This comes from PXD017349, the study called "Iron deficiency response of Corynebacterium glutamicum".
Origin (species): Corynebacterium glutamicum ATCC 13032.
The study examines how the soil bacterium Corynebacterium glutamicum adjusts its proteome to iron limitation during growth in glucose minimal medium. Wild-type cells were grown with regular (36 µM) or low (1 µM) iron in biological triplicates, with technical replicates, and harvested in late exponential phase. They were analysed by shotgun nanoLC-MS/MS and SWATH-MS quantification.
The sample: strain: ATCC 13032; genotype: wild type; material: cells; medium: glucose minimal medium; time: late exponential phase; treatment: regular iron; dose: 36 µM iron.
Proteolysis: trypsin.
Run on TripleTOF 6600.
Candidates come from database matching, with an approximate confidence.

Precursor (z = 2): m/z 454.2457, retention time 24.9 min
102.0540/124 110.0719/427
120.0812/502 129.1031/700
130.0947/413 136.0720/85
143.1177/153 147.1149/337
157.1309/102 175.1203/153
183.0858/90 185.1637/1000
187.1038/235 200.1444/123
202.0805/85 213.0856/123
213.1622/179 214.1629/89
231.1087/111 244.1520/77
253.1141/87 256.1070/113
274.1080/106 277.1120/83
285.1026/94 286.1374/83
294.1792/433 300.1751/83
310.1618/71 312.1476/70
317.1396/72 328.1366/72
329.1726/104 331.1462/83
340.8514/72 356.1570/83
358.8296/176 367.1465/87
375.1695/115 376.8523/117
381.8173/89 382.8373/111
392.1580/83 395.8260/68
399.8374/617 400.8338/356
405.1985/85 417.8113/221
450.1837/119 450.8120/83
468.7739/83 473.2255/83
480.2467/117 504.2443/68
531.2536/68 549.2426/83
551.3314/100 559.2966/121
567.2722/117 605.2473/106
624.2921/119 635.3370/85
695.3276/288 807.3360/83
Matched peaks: 147.1149 (y1 +K), 294.1792 (y2 +F), 480.2467 (y4 +GE), 567.2722 (y5 +S), 624.2921 (y6 +G), 695.3276 (y7 +A), 213.1622 (b2 +LV), 129.1031 (y1-18), 185.1637 (a2), 202.0805 (internal-GSG), 102.0540 (immonium E), 120.0812 (immonium F)
Suggested sequence: LVAGSGEFK
Confidence in the match: 99%
Runners-up: none
Chemical formula: C41H66N10O13
Share of listed intensity explained: 38%
Bond coverage: 6 of 8
Order not shown by the fragments: L1-V2, G6-E7